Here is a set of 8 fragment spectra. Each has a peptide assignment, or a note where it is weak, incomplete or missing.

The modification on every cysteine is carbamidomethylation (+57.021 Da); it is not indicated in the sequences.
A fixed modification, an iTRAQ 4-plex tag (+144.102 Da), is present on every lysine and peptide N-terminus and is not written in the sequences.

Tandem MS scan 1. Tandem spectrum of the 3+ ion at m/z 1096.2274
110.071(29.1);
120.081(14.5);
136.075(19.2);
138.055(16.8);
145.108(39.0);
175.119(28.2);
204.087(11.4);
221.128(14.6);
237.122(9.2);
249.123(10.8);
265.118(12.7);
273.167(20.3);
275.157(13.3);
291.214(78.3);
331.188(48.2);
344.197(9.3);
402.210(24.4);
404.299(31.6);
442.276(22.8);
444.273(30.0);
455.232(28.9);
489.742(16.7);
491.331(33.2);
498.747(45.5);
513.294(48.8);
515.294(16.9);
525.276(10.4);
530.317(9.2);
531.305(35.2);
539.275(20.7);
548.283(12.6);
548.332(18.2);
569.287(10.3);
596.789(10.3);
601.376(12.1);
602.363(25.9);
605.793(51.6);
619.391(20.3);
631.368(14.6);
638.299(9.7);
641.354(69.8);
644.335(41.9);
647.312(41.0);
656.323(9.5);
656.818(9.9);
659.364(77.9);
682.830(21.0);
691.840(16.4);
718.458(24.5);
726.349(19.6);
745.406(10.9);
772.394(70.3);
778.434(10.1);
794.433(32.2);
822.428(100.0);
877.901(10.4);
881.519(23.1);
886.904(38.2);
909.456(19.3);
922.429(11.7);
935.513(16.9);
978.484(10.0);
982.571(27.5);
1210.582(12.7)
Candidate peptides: {"QELEQHSVDTASTSDAVTFITYVQSLK selected as M+1": 0.99}
Identified fragments:
y_1+: 291.21
b_5+: 772.39
b_9++: 605.79
b_7++: 498.75
b_4+: 644.34
b_10-H2O++: 647.31
intact tag: 145.11
b_15++: 886.90
y_3+: 491.33
y_2+: 404.30
immonium H: 110.07
b_6++: 455.23
y_7+: 982.57
y_4-NH3+: 602.36
y_5+: 718.46
b_2+: 402.21
y_6+: 881.52
b_11-H2O++: 682.83
b_8-H2O++: 539.28
y_4+: 619.39
b_1+: 273.17
b_12-H2O++: 726.35
b_6+: 909.46
immonium Y: 136.08
y_8++: 548.33
b_3+: 515.29
b_7-H2O++: 489.74
b_11++: 691.84
internal-TF-CO: 221.13
immonium F: 120.08
b_9+: 1210.58
internal-TY: 265.12
b_8++: 548.28
y_4-H2O+: 601.38
b_16++: 922.43
internal-TF: 249.12
b_15-H2O++: 877.90
b_9-H2O++: 596.79
b_7-H2O+: 978.48
b_10++: 656.32
internal-TY-CO: 237.12

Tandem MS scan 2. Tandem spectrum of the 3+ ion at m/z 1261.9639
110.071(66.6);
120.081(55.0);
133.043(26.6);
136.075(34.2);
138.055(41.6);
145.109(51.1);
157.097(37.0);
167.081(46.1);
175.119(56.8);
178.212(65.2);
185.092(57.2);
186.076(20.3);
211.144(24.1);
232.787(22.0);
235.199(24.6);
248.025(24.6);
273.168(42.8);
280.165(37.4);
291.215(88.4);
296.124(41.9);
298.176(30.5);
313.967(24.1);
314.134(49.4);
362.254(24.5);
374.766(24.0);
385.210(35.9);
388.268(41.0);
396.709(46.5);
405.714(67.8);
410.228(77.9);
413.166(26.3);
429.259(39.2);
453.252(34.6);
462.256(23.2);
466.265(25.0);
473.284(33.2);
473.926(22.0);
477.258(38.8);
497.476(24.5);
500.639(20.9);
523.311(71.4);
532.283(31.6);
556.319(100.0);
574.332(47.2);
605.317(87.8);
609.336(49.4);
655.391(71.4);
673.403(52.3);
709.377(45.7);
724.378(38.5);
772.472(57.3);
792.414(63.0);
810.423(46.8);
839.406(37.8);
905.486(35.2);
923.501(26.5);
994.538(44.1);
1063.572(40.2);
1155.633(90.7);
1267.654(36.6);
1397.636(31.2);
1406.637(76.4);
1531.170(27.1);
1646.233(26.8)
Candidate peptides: {"GHALGETLACLPSEVQPAPSLLSQEEWESLFSR selected as M+1": 0.90}
Identified fragments:
b_3+: 410.23
b_4+: 523.31
b_7++: 405.71
immonium H: 110.07
b_7-H2O+: 792.41
y_1+: 175.12
immonium F: 120.08
intact tag: 145.11
internal-PSE: 314.13
y_5+: 609.34
b_7+: 810.42
b_7-H2O++: 396.71
b_6+: 709.38
b_9+: 994.54
internal-PSE-H2O: 296.12
internal-LPS-H2O: 280.17
b_11+: 1267.65
b_8-H2O+: 905.49
b_8-H2O++: 453.25
y_11+: 1397.64
internal-LPS: 298.18
immonium C(cam): 133.04
b_8+: 923.50
internal-PAPSL: 466.27
b_8++: 462.26

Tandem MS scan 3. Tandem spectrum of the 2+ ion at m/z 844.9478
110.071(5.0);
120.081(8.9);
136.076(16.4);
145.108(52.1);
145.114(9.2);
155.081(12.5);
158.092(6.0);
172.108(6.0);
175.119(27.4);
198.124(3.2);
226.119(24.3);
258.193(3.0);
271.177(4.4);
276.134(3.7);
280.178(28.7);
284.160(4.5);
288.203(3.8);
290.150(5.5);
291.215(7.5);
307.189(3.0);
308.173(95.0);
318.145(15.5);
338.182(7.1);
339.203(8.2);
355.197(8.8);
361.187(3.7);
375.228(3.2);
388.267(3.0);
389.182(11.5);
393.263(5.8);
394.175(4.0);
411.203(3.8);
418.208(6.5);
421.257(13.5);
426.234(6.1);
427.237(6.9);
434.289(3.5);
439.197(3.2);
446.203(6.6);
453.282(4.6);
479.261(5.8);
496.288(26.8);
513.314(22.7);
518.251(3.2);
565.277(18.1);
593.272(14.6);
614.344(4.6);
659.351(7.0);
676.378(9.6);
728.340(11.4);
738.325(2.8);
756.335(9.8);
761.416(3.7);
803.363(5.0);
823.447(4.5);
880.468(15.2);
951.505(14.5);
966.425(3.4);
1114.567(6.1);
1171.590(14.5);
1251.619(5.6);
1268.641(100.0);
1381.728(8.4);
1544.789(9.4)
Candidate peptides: {"YIPGYAGFYPQLR": 0.99}
Identified fragments:
y_11+: 1268.64
b_1+: 308.17
intact tag: 145.11
a_1+: 280.18
y_1+: 175.12
y_4-NH3+: 496.29
internal-PQ: 226.12
y_4+: 513.31
immonium Y: 136.08
internal-PGY: 318.15
y_7+: 880.47
internal-PGYAGF: 593.27
y_8+: 951.51
y_10+: 1171.59
b_2+: 421.26
internal-PG: 155.08
internal-YPQ: 389.18
y_5+: 676.38
immonium F: 120.08
y_12+: 1381.73
internal-PQL: 339.20
y_5-NH3+: 659.35
internal-PGYAG: 446.20
y_9+: 1114.57
y_1-NH3+: 158.09
a_2+: 393.26
y_11-NH3+: 1251.62
y_6+: 823.45
y_2-NH3+: 271.18
y_2+: 288.20
internal-AGF: 276.13
internal-PQ-CO: 198.12
internal-YAGF: 439.20

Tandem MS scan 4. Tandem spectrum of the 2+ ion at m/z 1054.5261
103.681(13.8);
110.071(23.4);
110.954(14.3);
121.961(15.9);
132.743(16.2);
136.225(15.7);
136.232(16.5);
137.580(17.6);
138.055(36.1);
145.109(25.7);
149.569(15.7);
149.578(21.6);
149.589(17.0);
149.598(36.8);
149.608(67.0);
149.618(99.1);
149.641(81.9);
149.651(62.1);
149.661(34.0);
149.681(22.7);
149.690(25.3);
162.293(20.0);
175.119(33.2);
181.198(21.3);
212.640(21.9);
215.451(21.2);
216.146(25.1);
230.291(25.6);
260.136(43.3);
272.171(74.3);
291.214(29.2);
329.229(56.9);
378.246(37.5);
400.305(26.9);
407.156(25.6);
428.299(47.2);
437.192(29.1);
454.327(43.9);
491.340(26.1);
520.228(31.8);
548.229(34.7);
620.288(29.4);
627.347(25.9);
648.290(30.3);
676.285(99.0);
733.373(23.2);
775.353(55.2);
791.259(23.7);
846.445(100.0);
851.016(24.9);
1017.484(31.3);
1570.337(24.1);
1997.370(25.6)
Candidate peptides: {"DCQQVLELMPENQSK selected as M+1": 0.99}
Identified fragments:
y_6+: 846.45
b_4+: 676.29
b_5+: 775.35
b_1+: 260.14
y_2+: 378.25
b_3+: 548.23
a_3+: 520.23
b_7+: 1017.48
a_4+: 648.29
y_1+: 291.21
intact tag: 145.11

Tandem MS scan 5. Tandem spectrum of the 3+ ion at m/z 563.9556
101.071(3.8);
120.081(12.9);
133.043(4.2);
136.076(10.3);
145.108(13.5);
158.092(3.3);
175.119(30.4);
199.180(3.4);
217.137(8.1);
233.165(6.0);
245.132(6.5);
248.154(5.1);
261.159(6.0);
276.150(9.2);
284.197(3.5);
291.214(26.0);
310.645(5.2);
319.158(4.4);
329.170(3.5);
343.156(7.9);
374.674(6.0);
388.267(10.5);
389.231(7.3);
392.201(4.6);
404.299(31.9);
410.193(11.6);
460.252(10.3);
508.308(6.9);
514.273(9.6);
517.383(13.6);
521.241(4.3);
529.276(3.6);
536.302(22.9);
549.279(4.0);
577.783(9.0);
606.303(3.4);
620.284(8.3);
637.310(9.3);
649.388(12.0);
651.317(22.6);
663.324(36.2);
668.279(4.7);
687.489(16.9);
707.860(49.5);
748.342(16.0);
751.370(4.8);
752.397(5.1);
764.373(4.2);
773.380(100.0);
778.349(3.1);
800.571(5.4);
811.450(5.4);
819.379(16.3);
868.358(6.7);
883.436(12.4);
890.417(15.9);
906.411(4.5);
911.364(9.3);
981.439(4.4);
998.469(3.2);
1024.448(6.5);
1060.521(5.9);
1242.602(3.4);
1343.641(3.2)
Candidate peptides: unidentified

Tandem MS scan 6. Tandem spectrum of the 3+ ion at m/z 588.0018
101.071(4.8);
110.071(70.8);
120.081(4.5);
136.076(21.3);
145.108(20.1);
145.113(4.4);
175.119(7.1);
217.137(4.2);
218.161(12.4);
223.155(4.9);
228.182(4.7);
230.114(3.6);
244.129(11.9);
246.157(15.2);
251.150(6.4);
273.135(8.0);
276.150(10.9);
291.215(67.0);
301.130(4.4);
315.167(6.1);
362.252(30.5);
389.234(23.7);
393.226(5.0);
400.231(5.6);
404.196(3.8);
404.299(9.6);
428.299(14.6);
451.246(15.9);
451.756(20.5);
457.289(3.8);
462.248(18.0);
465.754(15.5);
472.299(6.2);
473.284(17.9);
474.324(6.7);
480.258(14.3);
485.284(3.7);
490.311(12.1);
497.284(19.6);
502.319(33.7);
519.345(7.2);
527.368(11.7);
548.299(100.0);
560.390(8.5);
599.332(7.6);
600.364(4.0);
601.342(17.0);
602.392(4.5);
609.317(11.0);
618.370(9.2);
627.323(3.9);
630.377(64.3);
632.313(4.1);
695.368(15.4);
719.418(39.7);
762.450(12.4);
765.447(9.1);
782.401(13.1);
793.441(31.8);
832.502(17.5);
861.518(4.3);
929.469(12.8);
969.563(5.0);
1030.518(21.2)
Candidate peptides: {"MLIQYHLTQQAK": 0.99}
Identified fragments:
immonium H: 110.07
y_1+: 291.22
b_4+: 630.38
y_5+: 719.42
b_3+: 502.32
b_5+: 793.44
y_2+: 362.25
b_2+: 389.23
immonium Y: 136.08
intact tag: 145.11
y_3-NH3+: 473.28
y_6+: 832.50
y_4-NH3+: 601.34
b_6++: 465.75
internal-HLTQ: 480.26
y_3+: 490.31
b_1+: 276.15
y_4+: 618.37
a_5+: 765.45
internal-YH-CO: 273.14
a_3+: 474.32
internal-HL: 251.15
y_3-H2O+: 472.30
y_7+: 969.56
internal-HL-CO: 223.16
immonium Q: 101.07
internal-YH: 301.13
y_7++: 485.28
internal-TQ: 230.11

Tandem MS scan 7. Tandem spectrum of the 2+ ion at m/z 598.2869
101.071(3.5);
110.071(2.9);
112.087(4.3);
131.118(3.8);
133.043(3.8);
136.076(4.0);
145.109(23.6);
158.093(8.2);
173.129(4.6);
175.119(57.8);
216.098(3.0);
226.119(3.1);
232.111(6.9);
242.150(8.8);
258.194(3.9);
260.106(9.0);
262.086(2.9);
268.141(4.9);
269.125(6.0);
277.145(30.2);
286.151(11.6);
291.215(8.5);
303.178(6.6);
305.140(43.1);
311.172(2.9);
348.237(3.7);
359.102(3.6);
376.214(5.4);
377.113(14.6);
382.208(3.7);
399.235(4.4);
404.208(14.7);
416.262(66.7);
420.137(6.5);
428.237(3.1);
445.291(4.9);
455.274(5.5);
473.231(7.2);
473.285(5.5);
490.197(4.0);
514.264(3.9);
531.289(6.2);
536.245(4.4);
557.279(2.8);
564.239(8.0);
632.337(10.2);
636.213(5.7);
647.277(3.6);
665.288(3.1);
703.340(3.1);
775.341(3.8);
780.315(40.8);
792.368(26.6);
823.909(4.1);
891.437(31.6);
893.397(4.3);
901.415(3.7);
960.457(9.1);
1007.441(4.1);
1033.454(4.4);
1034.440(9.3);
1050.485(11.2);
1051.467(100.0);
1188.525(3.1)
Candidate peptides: {"CVCTDLQR": 0.99}
Identified fragments:
y_3+: 416.26
y_1+: 175.12
b_1+: 305.14
b_5+: 780.32
y_7+: 891.44
a_1+: 277.15
y_6+: 792.37
intact tag: 145.11
b_2+: 404.21
internal-CTD: 377.11
y_2-NH3+: 286.15
y_5+: 632.34
internal-VC: 260.11
internal-LQ: 242.15
y_1-NH3+: 158.09
b_3+: 564.24
internal-VC-CO: 232.11
y_2+: 303.18
y_4+: 531.29
a_2+: 376.21
a_3+: 536.25
y_3-NH3+: 399.24
immonium R-NH3: 112.09
b_6+: 893.40
internal-CTDL: 490.20
y_4-NH3+: 514.26
y_6-NH3+: 775.34
immonium C(cam): 133.04
b_4-H2O+: 647.28
internal-CTD-H2O: 359.10
immonium Q: 101.07
b_4+: 665.29
internal-CT: 262.09

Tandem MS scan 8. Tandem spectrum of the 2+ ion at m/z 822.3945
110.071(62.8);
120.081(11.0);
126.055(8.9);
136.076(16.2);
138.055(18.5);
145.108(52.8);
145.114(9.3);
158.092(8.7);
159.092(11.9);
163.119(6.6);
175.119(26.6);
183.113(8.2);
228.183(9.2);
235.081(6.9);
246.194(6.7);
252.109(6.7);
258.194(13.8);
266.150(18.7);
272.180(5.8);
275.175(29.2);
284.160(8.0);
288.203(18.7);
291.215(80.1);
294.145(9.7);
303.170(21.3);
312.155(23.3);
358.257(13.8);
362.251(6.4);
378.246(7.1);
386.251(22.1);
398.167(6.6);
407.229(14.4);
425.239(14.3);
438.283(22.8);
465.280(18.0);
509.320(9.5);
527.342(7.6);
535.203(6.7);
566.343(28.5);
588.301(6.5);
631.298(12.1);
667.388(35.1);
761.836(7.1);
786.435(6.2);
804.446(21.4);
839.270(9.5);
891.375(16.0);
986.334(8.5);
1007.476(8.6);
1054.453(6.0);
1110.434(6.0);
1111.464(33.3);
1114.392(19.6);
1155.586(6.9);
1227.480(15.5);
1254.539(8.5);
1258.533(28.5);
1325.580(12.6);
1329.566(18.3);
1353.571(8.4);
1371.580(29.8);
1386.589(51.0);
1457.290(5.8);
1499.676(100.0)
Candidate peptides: {"IGAFGYMECSAK, carrying a sodium ion in place of a proton (+21.982 Da) at an undetermined site": 0.90}
Identified fragments:
y_1+: 291.22
intact tag: 145.11
y_11+: 1386.59
y_8+: 1111.46
y_9+: 1258.53
b_3+: 386.25
y_10+: 1329.57
immonium Y: 136.08
y_6+: 891.38
b_1+: 258.19
a_3+: 358.26
a_11+: 1325.58
immonium F: 120.08
b_11+: 1353.57
y_2+: 362.25
y_7+: 1054.45

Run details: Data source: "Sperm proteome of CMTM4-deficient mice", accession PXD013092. The sample analysed here came from Mus musculus. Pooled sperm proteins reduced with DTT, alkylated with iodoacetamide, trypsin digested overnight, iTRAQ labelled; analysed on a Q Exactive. Sample details: material: sperm; itraq mix: Cmtm4 knockout and wild type. For digestion, trypsin was used. Tandem mass spectra were obtained on Q Exactive.